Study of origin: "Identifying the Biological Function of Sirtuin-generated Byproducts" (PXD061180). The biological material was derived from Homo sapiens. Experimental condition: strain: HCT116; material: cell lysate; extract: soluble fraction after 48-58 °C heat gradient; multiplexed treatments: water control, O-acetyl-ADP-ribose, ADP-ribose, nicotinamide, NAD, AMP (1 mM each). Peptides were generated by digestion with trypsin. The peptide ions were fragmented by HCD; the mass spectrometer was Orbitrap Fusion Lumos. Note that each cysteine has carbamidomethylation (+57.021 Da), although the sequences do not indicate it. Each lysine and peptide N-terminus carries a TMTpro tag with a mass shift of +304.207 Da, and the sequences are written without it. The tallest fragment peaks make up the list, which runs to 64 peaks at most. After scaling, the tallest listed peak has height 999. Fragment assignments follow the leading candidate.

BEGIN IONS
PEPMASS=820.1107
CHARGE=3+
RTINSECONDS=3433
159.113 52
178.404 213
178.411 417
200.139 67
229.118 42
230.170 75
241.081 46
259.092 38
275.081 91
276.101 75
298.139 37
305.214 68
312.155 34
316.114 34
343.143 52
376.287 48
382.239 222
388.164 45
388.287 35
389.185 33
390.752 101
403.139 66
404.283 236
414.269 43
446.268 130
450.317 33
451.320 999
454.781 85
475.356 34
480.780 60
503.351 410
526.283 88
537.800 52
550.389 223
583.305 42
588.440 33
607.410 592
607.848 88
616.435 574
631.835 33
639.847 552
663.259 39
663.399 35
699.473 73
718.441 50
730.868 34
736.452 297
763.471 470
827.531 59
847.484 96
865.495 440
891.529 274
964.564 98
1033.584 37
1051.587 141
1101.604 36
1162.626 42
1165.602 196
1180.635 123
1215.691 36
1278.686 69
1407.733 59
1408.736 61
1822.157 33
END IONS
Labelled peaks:
y1	451.320
y2	550.389
y3	607.410
y4	736.452
y5	865.495
y6	964.564
y7	1051.587
y8	1180.635
b1	404.283
b2	503.351
b3	616.435
b4	763.471
b5	891.529
b7	1165.602
b8	1278.686
b9	1407.733
y4-H2O	718.441
y5-H2O	847.484
y7-H2O	1033.584
y8-H2O	1162.626
b4-CH4SO	699.473
b5-CH4SO	827.531
b7-CH4SO	1101.604
a1	376.287
a2	475.356
a3	588.440
int(VE)	229.118
int(EE-H2O)	241.081
int(EE)	259.092
int(CN)	275.081
int(M(ox)Q)	276.101
int(EEG)	316.114
int(CNI)	388.164
int(LM(ox)Q)	389.185
int(QCN)	403.139
whole tag	305.214
b9 13C	1408.736
Top hit: VVLM(ox)QCNIESVEEGVK
Match confidence: very high
Mods: oxidation on M4
Precursor mass error: -0.1 ppm
Explained intensity: 70%
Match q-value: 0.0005
Observed mass: 2457.310 Da
Residues the ladder does not order: C6-N7